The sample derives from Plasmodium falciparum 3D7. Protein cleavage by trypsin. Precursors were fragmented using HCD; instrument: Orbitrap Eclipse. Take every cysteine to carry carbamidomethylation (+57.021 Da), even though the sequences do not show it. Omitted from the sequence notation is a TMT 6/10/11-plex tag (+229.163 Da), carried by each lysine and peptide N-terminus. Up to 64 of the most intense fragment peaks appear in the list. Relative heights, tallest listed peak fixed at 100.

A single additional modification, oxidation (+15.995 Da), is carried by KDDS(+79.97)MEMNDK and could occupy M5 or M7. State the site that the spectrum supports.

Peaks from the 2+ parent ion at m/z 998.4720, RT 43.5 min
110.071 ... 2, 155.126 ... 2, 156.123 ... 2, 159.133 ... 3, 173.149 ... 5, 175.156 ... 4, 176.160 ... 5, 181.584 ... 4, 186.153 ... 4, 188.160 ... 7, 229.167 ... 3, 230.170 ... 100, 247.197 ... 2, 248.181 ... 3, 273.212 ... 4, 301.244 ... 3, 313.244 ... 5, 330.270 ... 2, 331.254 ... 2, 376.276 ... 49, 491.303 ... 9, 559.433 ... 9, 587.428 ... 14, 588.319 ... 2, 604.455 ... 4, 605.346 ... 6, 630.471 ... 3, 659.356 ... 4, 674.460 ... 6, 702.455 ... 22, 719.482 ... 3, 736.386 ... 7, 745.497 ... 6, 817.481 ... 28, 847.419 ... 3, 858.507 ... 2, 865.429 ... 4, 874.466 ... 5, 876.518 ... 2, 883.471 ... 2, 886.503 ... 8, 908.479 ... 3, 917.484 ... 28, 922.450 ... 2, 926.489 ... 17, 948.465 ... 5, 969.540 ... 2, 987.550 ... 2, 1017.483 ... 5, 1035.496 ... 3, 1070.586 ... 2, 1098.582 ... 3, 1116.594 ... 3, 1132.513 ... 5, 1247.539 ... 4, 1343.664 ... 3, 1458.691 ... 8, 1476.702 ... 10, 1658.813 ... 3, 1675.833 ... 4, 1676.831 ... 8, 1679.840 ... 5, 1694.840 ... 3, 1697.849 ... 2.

Localized to M5: KDDS(+79.97)M(+15.99)EMNDK. Evidence: y4+ at 736.386 and y5+ at 865.429. Fits M5. Does not fit M7.

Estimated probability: 99%
Identified fragments: 376.276 -> y1+ | 491.303 -> y2+ | 605.346 -> y3+ | 736.386 -> y4+ | 865.429 -> y5+ | 587.428 -> b1+ | 702.455 -> b2+ | 817.481 -> b3+ | 588.319 -> y3-NH3+ | 847.419 -> y5-H2O+ | 948.465 -> y6-CH4SO+ | 886.503 -> b4-H3PO4+ | 559.433 -> a1+ | 674.460 -> a2+ | 230.170 -> intact tag